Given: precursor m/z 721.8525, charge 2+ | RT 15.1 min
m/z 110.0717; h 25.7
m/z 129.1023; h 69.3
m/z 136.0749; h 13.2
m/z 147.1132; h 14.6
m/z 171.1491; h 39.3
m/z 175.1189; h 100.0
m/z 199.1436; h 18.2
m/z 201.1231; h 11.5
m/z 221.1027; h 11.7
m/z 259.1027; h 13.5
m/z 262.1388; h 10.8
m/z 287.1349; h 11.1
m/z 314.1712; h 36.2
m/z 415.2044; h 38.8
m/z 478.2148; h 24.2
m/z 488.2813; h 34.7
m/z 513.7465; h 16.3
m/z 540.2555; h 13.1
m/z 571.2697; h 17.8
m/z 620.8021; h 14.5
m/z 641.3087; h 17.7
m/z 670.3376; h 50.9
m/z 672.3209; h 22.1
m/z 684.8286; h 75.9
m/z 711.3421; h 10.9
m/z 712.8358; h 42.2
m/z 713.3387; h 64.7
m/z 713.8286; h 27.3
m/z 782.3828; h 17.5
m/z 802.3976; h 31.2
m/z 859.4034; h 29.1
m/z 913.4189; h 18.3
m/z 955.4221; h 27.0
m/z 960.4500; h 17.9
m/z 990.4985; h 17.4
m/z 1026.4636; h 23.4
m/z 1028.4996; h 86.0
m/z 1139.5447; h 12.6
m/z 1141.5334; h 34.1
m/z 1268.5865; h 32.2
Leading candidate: [+57.0215]-NSRPEANEALER [tentative]
Measured neutral mass: 1441.690 Da
Interpreted peaks: 175.1189 (y(1)); 259.1027 (b(2)); 287.1349 (y(2)-NH3); 314.1712 (int EAL); 415.2044 (b(3)); 478.2148 (b(8)(2+)); 488.2813 (y(4)); 713.3387 (prec-NH3(2+)); 802.3976 (y(7)); 955.4221 (b(8)); 1026.4636 (b(9)); 1028.4996 (y(9)); 1139.5447 (b(10)); 1268.5865 (b(11))

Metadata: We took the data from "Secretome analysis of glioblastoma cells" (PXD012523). The sample was prepared from Homo sapiens. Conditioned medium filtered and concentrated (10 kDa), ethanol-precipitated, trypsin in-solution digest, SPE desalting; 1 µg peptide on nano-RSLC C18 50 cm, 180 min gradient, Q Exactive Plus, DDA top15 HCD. Sample conditions: strain: LN308 glioblastoma cell line; material: conditioned medium (secretome); medium: serum-free DMEM; extract: ethanol-precipitated proteins, tryptic digest. Digestion protease: trypsin. Fragmentation was done with HCD.